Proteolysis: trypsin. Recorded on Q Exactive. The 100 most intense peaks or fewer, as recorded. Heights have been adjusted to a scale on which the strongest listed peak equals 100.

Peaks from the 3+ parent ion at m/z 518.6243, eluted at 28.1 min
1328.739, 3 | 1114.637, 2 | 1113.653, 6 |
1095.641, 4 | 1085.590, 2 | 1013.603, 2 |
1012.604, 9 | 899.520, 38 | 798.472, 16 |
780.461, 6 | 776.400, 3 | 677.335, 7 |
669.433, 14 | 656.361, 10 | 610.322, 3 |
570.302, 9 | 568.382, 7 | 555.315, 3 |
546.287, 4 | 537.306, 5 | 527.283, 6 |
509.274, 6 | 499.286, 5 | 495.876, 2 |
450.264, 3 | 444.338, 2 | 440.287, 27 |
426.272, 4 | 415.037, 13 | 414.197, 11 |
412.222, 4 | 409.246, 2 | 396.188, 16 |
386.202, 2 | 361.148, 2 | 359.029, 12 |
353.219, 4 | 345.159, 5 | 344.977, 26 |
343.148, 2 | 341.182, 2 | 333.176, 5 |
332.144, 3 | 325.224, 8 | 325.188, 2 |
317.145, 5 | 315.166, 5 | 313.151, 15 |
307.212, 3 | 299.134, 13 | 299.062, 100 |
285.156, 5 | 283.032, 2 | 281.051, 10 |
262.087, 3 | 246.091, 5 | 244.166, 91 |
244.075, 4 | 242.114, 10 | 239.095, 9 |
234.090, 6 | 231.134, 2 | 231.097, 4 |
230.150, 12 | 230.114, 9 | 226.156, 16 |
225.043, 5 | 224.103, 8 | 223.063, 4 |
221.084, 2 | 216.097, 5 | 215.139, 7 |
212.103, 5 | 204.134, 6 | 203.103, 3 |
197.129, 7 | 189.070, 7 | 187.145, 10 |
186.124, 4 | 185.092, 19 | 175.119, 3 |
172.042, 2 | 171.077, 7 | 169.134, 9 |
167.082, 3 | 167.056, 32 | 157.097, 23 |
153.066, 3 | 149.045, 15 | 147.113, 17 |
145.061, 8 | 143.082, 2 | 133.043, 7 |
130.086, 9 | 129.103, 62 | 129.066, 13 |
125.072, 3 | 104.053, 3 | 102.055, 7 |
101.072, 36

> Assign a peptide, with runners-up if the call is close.
1. GAPSGATLTETKPVPK	firm

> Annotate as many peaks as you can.
a2 101.072
imm. E 102.055
b2 129.066
y1-H2O 129.103
y1-NH3 130.086
y1 147.113
int(GAT-H2O) 212.103
int(SGA) 216.097
int(PSG-H2O) 224.103
y2-H2O 226.156
int(GAT) 230.114
int(PSG) 242.114
y2 244.166
a4 285.156
b4 313.151
int(SGAT) 317.145
y3-H2O 325.224
int(TET) 332.144
int(PSGAT) 414.197
int(TKPV) 426.272
y4 440.287
y8++ 450.264
int(PSGATL) 527.283
y5 568.382
y13-NH3++ 656.361
y6 669.433
y7-H2O 780.461
y7 798.472
y8 899.520
y9 1012.604
y9 isotope 1013.603
y10-H2O 1095.641
y10 1113.653
y13 1328.739